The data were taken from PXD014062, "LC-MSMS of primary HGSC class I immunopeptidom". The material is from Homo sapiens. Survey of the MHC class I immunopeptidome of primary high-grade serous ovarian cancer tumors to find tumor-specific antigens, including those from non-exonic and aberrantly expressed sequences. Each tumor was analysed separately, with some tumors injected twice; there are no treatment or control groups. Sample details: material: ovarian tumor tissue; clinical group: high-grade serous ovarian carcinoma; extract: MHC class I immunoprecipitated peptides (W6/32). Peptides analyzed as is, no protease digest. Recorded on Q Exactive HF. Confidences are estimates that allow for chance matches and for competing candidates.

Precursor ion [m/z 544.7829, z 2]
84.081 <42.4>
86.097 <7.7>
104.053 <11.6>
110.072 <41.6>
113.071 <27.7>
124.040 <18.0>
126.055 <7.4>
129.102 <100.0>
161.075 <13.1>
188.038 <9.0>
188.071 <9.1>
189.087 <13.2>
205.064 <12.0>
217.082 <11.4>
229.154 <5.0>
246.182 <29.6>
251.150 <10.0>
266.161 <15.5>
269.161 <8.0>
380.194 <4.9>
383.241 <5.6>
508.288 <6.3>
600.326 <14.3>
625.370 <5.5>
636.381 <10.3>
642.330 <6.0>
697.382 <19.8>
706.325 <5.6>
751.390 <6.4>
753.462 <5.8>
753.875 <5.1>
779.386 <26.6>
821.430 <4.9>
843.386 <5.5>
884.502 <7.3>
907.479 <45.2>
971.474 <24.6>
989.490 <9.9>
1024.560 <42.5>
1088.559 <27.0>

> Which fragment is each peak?
246.182 y2
383.241 y3
625.370 y5
753.462 y6
884.502 y7
205.064 b2
706.325 b6
843.386 b7
971.474 b8
229.154 y2-NH3
642.330 b6-CH4SO
779.386 b7-CH4SO
907.479 b8-CH4SO
1088.559 precursor
380.194 int. ELH
508.288 int. KELH
84.081 Imm-K-NH3
86.097 Imm-L/I
104.053 Imm-M
110.072 Imm-H

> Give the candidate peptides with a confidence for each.
GM[+15.9949]MKELHKV
Probability correct: 99%